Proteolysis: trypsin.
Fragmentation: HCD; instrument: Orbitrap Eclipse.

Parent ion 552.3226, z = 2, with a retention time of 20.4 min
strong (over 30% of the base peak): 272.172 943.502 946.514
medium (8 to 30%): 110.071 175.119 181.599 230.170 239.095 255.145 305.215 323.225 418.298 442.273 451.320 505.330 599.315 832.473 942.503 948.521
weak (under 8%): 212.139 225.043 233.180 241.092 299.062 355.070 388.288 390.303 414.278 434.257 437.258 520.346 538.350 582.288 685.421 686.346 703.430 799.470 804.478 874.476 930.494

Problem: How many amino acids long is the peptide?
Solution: It has 7 residues.

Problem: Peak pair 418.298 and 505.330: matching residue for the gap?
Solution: The peaks are 87.032 apart, matching serine (S) with residue mass 87.032.

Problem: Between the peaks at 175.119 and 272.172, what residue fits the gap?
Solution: Delta = 97.053; match: proline (P) (residue mass 97.053).

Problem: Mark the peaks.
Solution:
175.119	y1
272.172	y2
599.315	y5
686.346	y6
418.298	b1
505.330	b2
703.430	b4
832.473	b5
255.145	y2-NH3
582.288	y5-NH3
685.421	b4-H2O
390.303	a1
804.478	a5
305.215	tag ion

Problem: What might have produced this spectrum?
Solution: [TMTpro]-LSPTEPR
ID confidence: 98%

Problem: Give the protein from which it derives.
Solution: Secretory carrier-associated membrane protein 3 (Scamp3, O35609), residues 77 to 83; the same sequence is also encoded elsewhere (other genes: 1).

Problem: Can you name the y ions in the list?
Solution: y1, y2, y5 and y6.

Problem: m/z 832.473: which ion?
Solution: m/z 832.473 is identified as b5, representing the first 5 residues (LSPTE), charge 1+.

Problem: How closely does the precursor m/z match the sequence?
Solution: Calculation gives m/z 552.3226, hence an error of -0.1 ppm.